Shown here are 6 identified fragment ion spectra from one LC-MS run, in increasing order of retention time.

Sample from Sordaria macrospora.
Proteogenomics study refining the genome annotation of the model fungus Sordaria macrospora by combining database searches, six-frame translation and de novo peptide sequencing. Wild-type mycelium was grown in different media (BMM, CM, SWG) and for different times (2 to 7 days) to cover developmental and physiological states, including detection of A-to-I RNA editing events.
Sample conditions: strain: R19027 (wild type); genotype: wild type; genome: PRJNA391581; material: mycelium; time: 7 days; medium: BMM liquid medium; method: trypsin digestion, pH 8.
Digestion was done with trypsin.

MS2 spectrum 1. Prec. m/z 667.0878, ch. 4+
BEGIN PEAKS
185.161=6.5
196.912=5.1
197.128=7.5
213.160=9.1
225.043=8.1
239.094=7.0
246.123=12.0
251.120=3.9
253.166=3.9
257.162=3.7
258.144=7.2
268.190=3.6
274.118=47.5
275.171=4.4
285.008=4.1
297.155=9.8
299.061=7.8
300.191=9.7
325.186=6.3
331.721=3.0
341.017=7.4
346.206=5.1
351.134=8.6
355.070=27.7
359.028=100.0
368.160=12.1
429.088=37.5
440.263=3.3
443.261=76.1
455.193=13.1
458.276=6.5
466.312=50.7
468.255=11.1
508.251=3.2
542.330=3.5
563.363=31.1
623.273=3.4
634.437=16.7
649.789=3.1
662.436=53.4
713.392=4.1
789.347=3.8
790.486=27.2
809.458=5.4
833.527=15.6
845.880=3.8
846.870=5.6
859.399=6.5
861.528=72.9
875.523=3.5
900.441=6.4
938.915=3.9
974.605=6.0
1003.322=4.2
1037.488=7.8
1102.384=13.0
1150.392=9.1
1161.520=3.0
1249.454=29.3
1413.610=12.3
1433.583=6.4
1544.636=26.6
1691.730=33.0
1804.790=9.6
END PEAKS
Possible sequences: {"IRPVPVQALFMDC[Carbamidomethyl]THDNEVPAQK": "99%"}
Molecular formula: C116H185N33O35S2
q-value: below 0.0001
Protein: Glycogen debranching enzyme (SMACR_01428, A0A8S8ZXT7)
Position in protein: 673-695
Taxon: Sordaria macrospora
Neutral mass: 2664.322 Da
Explained peaks:
BEGIN PEAKS
185.161=6.5 ?
196.912=5.1 ?
197.128=7.5 int PV
213.160=9.1 ?
225.043=8.1 ?
239.094=7.0 ?
246.123=12.0 ?
251.120=3.9 ?
253.166=3.9 b(2)-NH3
257.162=3.7 y(2)-H2O
258.144=7.2 y(2)-NH3
268.190=3.6 ?
274.118=47.5 ?
275.171=4.4 y(2)
285.008=4.1 ?
297.155=9.8 int PAQ
299.061=7.8 ?
300.191=9.7 ?
325.186=6.3 int PVQ
331.721=3.0 b(6)^2
341.017=7.4 ?
346.206=5.1 y(3)
351.134=8.6 ?
355.070=27.7 ?
359.028=100.0 ?
368.160=12.1 ?
429.088=37.5 ?
440.263=3.3 ?
443.261=76.1 y(4)
455.193=13.1 ?
458.276=6.5 ?
466.312=50.7 b(4)
468.255=11.1 ?
508.251=3.2 ?
542.330=3.5 y(5)
563.363=31.1 b(5)
623.273=3.4 ?
634.437=16.7 a(6)
649.789=3.1 y(11)^2
662.436=53.4 b(6)
713.392=4.1 ?
789.347=3.8 ?
790.486=27.2 b(7)
809.458=5.4 ?
833.527=15.6 ?
845.880=3.8 ?
846.870=5.6 ?
859.399=6.5 ?
861.528=72.9 b(8)
875.523=3.5 ?
900.441=6.4 y(8)
938.915=3.9 ?
974.605=6.0 b(9)
1003.322=4.2 ?
1037.488=7.8 y(9)
1102.384=13.0 ?
1150.392=9.1 ?
1161.520=3.0 ?
1249.454=29.3 ?
1413.610=12.3 y(12)
1433.583=6.4 ?
1544.636=26.6 y(13)
1691.730=33.0 y(14)
1804.790=9.6 y(15)
END PEAKS

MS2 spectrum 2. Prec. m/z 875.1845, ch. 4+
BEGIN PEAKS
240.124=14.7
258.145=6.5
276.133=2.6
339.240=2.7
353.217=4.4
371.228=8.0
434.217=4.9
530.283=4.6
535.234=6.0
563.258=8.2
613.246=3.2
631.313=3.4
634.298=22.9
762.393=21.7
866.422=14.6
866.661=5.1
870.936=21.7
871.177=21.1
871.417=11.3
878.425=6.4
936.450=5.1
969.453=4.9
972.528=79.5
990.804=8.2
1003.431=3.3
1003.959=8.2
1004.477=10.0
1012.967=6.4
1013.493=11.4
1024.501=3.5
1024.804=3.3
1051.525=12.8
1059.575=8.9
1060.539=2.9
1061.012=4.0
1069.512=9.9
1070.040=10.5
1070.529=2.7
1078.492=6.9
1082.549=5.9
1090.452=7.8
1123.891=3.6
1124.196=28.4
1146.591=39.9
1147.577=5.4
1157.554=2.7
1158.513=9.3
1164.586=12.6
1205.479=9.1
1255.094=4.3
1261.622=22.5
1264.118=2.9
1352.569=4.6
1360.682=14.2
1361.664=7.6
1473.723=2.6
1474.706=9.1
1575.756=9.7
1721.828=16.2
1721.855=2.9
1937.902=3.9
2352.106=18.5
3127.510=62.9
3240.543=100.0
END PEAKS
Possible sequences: {"KELGTYGNLRPC[Carbamidomethyl]NFASESLVDSSPLKAEVC[Carbamidomethyl]R": "99%"}
Molecular formula: C149H241N43O50S2
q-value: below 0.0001
Protein: 3-isopropylmalate dehydrogenase (LEU1, Q6TWC4)
Position in protein: 99-129
Taxon: Sordaria macrospora
Neutral mass: 3496.709 Da
Explained peaks:
BEGIN PEAKS
240.124=14.7 ?
258.145=6.5 b(2)
276.133=2.6 ?
339.240=2.7 int PLK
353.217=4.4 b(3)-H2O
371.228=8.0 b(3)
434.217=4.9 y(3)
530.283=4.6 y(9)^2
535.234=6.0 ?
563.258=8.2 y(4)
613.246=3.2 ?
631.313=3.4 y(11)^2
634.298=22.9 y(5)
762.393=21.7 y(6)
866.422=14.6 ?
866.661=5.1 ?
870.936=21.7 parent-NH3^4
871.177=21.1 ?
871.417=11.3 ?
878.425=6.4 ?
936.450=5.1 ?
969.453=4.9 b(17)^2
972.528=79.5 y(8)
990.804=8.2 ?
1003.431=3.3 ?
1003.959=8.2 b(18)-H2O^2
1004.477=10.0 b(18)-NH3^2
1012.967=6.4 b(18)^2
1013.493=11.4 ?
1024.501=3.5 ?
1024.804=3.3 ?
1051.525=12.8 ?
1059.575=8.9 y(9)
1060.539=2.9 ?
1061.012=4.0 b(19)-NH3^2
1069.512=9.9 b(19)^2
1070.040=10.5 ?
1070.529=2.7 ?
1078.492=6.9 ?
1082.549=5.9 ?
1090.452=7.8 ?
1123.891=3.6 y(30)^3
1124.196=28.4 ?
1146.591=39.9 y(10)
1147.577=5.4 ?
1157.554=2.7 ?
1158.513=9.3 ?
1164.586=12.6 ?
1205.479=9.1 ?
1255.094=4.3 b(23)-NH3^2
1261.622=22.5 y(11)
1264.118=2.9 ?
1352.569=4.6 ?
1360.682=14.2 y(12)
1361.664=7.6 ?
1473.723=2.6 ?
1474.706=9.1 ?
1575.756=9.7 ?
1721.828=16.2 ?
1721.855=2.9 b(15)
1937.902=3.9 b(17)
2352.106=18.5 b(21)
3127.510=62.9 y(28)
3240.543=100.0 y(29)
END PEAKS

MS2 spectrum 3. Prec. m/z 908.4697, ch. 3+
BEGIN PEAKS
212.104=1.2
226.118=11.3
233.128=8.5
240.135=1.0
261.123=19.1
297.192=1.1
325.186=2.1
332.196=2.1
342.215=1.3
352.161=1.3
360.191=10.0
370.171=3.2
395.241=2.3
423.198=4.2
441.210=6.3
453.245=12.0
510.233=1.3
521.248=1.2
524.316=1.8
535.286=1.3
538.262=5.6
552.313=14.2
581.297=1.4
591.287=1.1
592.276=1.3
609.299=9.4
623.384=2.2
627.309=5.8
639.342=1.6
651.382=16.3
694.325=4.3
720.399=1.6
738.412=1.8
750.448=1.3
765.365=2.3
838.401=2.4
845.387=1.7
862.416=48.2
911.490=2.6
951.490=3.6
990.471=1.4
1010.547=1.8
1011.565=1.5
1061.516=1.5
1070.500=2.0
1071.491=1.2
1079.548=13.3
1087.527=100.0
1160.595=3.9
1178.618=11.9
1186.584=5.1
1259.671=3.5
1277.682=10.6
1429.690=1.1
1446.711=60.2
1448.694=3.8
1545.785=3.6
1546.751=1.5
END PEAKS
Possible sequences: {"SGGPAASVPGGLQVVPYVPQPAGGSFGNR": "99%"}
Molecular formula: C121H187N35O37
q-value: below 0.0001
Protein: K Homology domain-containing protein (SMACR_04885, A0A8S8ZYY1)
Position in protein: 296-324
Taxon: Sordaria macrospora
Neutral mass: 2722.387 Da
Explained peaks:
BEGIN PEAKS
212.104=1.2 int GGP
226.118=11.3 int PQ
233.128=8.5 int PY-CO
240.135=1.0 int PAA
261.123=19.1 int PY
297.192=1.1 ?
325.186=2.1 int VPQ
332.196=2.1 ?
342.215=1.3 ?
352.161=1.3 b(5)-H2O
360.191=10.0 int VPY
370.171=3.2 b(5)
395.241=2.3 ?
423.198=4.2 b(6)-H2O
441.210=6.3 b(6)
453.245=12.0 int PGGLQ
510.233=1.3 b(7)-H2O
521.248=1.2 ?
524.316=1.8 ?
535.286=1.3 ?
538.262=5.6 ?
552.313=14.2 int PGGLQV
581.297=1.4 ?
591.287=1.1 ?
592.276=1.3 ?
609.299=9.4 b(8)-H2O
623.384=2.2 ?
627.309=5.8 b(8)
639.342=1.6 ?
651.382=16.3 ?
694.325=4.3 y(7)
720.399=1.6 ?
738.412=1.8 ?
750.448=1.3 ?
765.365=2.3 y(8)
838.401=2.4 b(11)
845.387=1.7 y(9)-NH3
862.416=48.2 y(9)
911.490=2.6 ?
951.490=3.6 b(12)
990.471=1.4 y(10)
1010.547=1.8 ?
1011.565=1.5 ?
1061.516=1.5 ?
1070.500=2.0 y(11)-NH3
1071.491=1.2 ?
1079.548=13.3 b(13)
1087.527=100.0 y(11)
1160.595=3.9 b(14)-H2O
1178.618=11.9 b(14)
1186.584=5.1 y(12)
1259.671=3.5 b(15)-H2O
1277.682=10.6 b(15)
1429.690=1.1 y(14)-NH3
1446.711=60.2 y(14)
1448.694=3.8 ?
1545.785=3.6 y(15)
1546.751=1.5 ?
END PEAKS

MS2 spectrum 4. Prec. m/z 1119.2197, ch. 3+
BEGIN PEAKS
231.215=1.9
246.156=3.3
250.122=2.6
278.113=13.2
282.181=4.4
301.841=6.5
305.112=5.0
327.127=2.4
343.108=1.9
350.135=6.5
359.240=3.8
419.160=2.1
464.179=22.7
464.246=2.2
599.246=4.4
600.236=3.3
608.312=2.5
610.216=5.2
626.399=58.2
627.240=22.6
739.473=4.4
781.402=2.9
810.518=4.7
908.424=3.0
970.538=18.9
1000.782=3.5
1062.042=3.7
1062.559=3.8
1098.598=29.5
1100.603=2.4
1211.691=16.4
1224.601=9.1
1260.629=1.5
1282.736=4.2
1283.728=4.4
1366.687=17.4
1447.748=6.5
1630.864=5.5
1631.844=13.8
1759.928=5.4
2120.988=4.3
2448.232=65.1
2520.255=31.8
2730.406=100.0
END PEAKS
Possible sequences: {"DAYNYPIAPNDFTDKGQYAIQC[Carbamidomethyl]AIPAVLAR": "90%"}
Molecular formula: C151H227N39O46S
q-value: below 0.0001
Protein: Transcription initiation factor TFIID subunit 2 (SMACR_04947, A0A8S9A561)
Position in protein: 881-910
Taxon: Sordaria macrospora
Neutral mass: 3354.637 Da
Explained peaks:
BEGIN PEAKS
231.215=1.9 ?
246.156=3.3 y(2)
250.122=2.6 ?
278.113=13.2 int YN
282.181=4.4 int PIA
301.841=6.5 ?
305.112=5.0 ?
327.127=2.4 int PND
343.108=1.9 ?
350.135=6.5 b(3)
359.240=3.8 y(3)
419.160=2.1 ?
464.179=22.7 b(4)
464.246=2.2 ?
599.246=4.4 a(5)
600.236=3.3 ?
608.312=2.5 ?
610.216=5.2 b(5)-NH3
626.399=58.2 y(6)
627.240=22.6 b(5)
739.473=4.4 y(7)
781.402=2.9 ?
810.518=4.7 y(8)
908.424=3.0 b(8)
970.538=18.9 y(9)
1000.782=3.5 ?
1062.042=3.7 ?
1062.559=3.8 ?
1098.598=29.5 y(10)
1100.603=2.4 ?
1211.691=16.4 y(11)
1224.601=9.1 ?
1260.629=1.5 ?
1282.736=4.2 y(12)
1283.728=4.4 ?
1366.687=17.4 ?
1447.748=6.5 ?
1630.864=5.5 y(15)
1631.844=13.8 ?
1759.928=5.4 ?
2120.988=4.3 ?
2448.232=65.1 y(22)
2520.255=31.8 ?
2730.406=100.0 ?
END PEAKS

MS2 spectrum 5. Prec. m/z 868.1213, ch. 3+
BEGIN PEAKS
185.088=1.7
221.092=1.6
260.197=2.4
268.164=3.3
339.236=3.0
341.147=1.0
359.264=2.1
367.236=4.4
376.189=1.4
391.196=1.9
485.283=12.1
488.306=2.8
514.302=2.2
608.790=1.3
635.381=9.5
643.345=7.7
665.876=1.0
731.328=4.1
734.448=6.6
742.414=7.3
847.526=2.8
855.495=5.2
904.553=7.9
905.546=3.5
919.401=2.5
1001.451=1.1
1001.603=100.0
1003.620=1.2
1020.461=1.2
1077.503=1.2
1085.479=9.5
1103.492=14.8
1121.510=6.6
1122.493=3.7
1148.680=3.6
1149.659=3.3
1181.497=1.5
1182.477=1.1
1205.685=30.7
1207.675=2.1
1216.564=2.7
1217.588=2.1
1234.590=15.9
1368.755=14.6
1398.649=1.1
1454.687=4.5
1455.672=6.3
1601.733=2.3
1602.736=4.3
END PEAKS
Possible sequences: {"KFDGPADSTTTLYGFPGLVFEVLK": "99%"}
Molecular formula: C123H184N26O36
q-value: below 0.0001
Protein: Uncharacterized protein (SMACR_00206, A0A8S9A4A3)
Position in protein: 509-532
Taxon: Sordaria macrospora
Neutral mass: 2601.342 Da
Explained peaks:
BEGIN PEAKS
185.088=1.7 ?
221.092=1.6 int YG
260.197=2.4 y(2)
268.164=3.3 int PGL
339.236=3.0 ?
341.147=1.0 int DGPA
359.264=2.1 y(3)
367.236=4.4 int PGLV
376.189=1.4 ?
391.196=1.9 b(3)
485.283=12.1 ?
488.306=2.8 y(4)
514.302=2.2 int PGLVF
608.790=1.3 b(12)-H2O^2
635.381=9.5 y(5)
643.345=7.7 int PGLVFE
665.876=1.0 ?
731.328=4.1 b(7)
734.448=6.6 y(6)
742.414=7.3 ?
847.526=2.8 y(7)
855.495=5.2 ?
904.553=7.9 y(8)
905.546=3.5 ?
919.401=2.5 b(9)
1001.451=1.1 ?
1001.603=100.0 y(9)
1003.620=1.2 ?
1020.461=1.2 b(10)
1077.503=1.2 ?
1085.479=9.5 ?
1103.492=14.8 b(11)-H2O
1121.510=6.6 b(11)
1122.493=3.7 ?
1148.680=3.6 y(10)
1149.659=3.3 ?
1181.497=1.5 ?
1182.477=1.1 ?
1205.685=30.7 y(11)
1207.675=2.1 ?
1216.564=2.7 ?
1217.588=2.1 ?
1234.590=15.9 b(12)
1368.755=14.6 y(12)
1398.649=1.1 ?
1454.687=4.5 b(14)
1455.672=6.3 ?
1601.733=2.3 b(15)
1602.736=4.3 b(15) iso1
END PEAKS

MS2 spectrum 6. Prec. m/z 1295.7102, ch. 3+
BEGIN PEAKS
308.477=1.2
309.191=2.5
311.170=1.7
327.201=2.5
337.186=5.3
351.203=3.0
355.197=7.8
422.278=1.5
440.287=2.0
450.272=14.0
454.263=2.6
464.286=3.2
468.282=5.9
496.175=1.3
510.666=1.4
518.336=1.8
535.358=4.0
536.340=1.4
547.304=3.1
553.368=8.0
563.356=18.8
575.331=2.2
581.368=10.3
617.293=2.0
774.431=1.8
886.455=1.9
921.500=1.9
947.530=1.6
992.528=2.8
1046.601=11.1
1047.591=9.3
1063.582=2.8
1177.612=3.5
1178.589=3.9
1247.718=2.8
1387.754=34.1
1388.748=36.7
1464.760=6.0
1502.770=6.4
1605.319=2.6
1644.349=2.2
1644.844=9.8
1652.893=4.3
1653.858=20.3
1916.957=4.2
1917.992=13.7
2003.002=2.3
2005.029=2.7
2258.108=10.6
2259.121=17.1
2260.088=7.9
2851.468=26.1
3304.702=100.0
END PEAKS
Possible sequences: {"LLGPTVPGTVVPNGPKVPGTPYQLDPINAAFNIGAMIR": "90%"}
Molecular formula: C178H286N46O49S
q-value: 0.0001
Protein: 2-methylcitrate dehydratase (SMACR_01359, A0A8S8ZW27)
Position in protein: 129-166
Taxon: Sordaria macrospora
Neutral mass: 3884.109 Da
Explained peaks:
BEGIN PEAKS
308.477=1.2 ?
309.191=2.5 ?
311.170=1.7 int VPN
327.201=2.5 ?
337.186=5.3 ?
351.203=3.0 ?
355.197=7.8 int GPTV
422.278=1.5 int PKVP
440.287=2.0 ?
450.272=14.0 ?
454.263=2.6 int PGTVV
464.286=3.2 b(5)-H2O
468.282=5.9 ?
496.175=1.3 ?
510.666=1.4 ?
518.336=1.8 ?
535.358=4.0 ?
536.340=1.4 ?
547.304=3.1 y(5)
553.368=8.0 a(6)
563.356=18.8 b(6)-H2O
575.331=2.2 ?
581.368=10.3 b(6)
617.293=2.0 int PYQLD
774.431=1.8 y(7)
886.455=1.9 ?
921.500=1.9 y(8)
947.530=1.6 ?
992.528=2.8 y(9)
1046.601=11.1 ?
1047.591=9.3 ?
1063.582=2.8 y(10)
1177.612=3.5 y(11)
1178.589=3.9 ?
1247.718=2.8 ?
1387.754=34.1 y(13)
1388.748=36.7 y(13) iso1
1464.760=6.0 ?
1502.770=6.4 y(14)
1605.319=2.6 ?
1644.349=2.2 y(32)-NH3^2
1644.844=9.8 ?
1652.893=4.3 y(32)^2
1653.858=20.3 ?
1916.957=4.2 ?
1917.992=13.7 ?
2003.002=2.3 ?
2005.029=2.7 ?
2258.108=10.6 ?
2259.121=17.1 y(21)
2260.088=7.9 ?
2851.468=26.1 y(27)
3304.702=100.0 y(32)
END PEAKS